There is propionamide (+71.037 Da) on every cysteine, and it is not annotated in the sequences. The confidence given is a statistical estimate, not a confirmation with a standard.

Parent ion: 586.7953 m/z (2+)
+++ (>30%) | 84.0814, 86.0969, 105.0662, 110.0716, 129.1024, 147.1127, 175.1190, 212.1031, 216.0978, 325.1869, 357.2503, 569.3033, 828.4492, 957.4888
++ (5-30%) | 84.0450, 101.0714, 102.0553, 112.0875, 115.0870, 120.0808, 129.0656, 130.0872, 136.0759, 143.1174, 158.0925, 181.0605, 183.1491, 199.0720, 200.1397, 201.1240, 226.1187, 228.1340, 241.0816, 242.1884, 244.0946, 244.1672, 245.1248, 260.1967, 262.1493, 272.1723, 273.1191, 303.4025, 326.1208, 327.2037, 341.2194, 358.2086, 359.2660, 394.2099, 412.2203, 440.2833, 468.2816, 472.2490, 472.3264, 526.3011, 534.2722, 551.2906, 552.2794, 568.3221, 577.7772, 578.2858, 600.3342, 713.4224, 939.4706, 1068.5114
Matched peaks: 147.1127 = y1 +K, 260.1967 = y2 +I, 357.2503 = y3 +P, 600.3342 = y5 +NE, 713.4224 = y6 +L, 828.4492 = y7 +D, 957.4888 = y8 +E, 216.0978 = b2 +SQ, 129.1024 = y1-H2O, 130.0872 = y1-NH3, 242.1884 = y2-H2O, 468.2816 = y4-H2O, 939.4706 = y8-H2O, 1068.5114 = y9-NH3, 534.2722 = y9-H2O²⁺, 199.0720 = b2-NH3, 578.2858 = precursor-NH3²⁺, 84.0450 = imm. E-H2O, 84.0814 = imm. K-NH3, 86.0969 = imm. L/I, 101.0714 = imm. Q, 102.0553 = imm. E
Candidate sequences:
- SQEDLNEPIK	almost certain, 99%
PTMs: none; Chemical formula: C49H81N13O20; Theoretical neutral mass: 1171.5721 Da; Intensity explained: 45%; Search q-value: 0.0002; Protein's organism: Homo sapiens; Measured neutral mass: 1171.576 Da; Stretches of unproven order: S1-Q2, N6-E7

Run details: The sample comes from Homo sapiens. Experimental condition: material: anti-Flag immunoprecipitate from whole-cell lysate; extract: Flag affinity pull-down, SDS-PAGE gel bands. Protease for the digest: trypsin. Note that the data were acquired on Q Exactive HF with HCD fragmentation.